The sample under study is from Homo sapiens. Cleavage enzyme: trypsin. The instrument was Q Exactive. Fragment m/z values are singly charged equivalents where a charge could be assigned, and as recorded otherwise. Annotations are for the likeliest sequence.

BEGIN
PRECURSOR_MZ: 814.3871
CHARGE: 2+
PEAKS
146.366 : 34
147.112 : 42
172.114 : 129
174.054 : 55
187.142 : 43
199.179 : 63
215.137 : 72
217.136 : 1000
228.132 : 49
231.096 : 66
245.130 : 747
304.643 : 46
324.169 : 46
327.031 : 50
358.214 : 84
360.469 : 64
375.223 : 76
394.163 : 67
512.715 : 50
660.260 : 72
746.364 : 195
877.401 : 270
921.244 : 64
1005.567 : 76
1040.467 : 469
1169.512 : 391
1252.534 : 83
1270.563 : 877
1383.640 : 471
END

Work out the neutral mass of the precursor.
That works out to 1626.760 Da: (m/z − 1.00728) × 2.

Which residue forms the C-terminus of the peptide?
K = lysine.

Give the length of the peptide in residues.
It has 14 residues.

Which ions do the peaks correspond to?
y1 +K (147.112), y3 +LD (375.223), y7 (746.364), y8 +M (877.401), y9 +Y (1040.467), y10 +E (1169.512), y11 +T (1270.563), y12 +I (1383.640), b2 +MI (245.130), b3 +I (358.214), y11-H2O (1252.534), a2 (217.136), int IT-CO (187.142), int IT (215.137), int TE (231.096)

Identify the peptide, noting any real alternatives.
* MIITEYMENGALDK	confident

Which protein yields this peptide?
Ephrin type-A receptor 2 (EPHA2, P29317), residues 689 to 702.

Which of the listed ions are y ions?
y1, y3, y7, y8, y9, y10, y11 and y12.

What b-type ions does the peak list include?
b2 and b3.